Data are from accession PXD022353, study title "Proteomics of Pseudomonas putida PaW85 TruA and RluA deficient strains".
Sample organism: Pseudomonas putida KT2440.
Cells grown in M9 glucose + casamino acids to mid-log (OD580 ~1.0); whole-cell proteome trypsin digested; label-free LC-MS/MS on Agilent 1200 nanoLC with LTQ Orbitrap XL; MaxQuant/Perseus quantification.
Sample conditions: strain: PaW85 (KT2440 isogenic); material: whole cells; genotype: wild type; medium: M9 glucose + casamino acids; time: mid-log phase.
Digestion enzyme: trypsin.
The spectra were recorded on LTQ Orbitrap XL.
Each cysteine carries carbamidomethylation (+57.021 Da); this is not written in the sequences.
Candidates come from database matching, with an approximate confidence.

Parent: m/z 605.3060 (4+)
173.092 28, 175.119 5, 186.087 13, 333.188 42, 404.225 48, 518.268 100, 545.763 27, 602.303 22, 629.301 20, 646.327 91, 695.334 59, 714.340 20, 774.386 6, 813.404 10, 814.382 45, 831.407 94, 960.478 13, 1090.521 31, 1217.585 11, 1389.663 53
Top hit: TAEQFVREELADVVGQQNASAR - 99%
Modifications: none; Elemental formula: C101H164N32O37; Precursor mass error: +0.6 ppm; Share of listed intensity explained: 94%; Source protein: Glyceraldehyde-3-phosphate dehydrogenase (gapB, Q88KZ0); Location: 113-134; Organism: Pseudomonas putida; Neutral mass: 2417.195 Da; Stretches of unproven order: T1-A2, E3-E9, A11-D12, S20-A21
Matched peaks: 518.27 [y5] | 831.41 [y8] | 646.33 [y6] | 695.33 [b12^2] | 1389.66 [b12] | 404.23 [y4] | 814.38 [y8-NH3] | 333.19 [y3] | 1090.52 [b9] | 173.09 [b2] | 545.76 [b9^2] | 602.30 [b10^2] | 629.30 [y6-NH3] | 186.09 [internal GQ] | 813.40 [y8-H2O] | 774.39 [y7] | 175.12 [y1]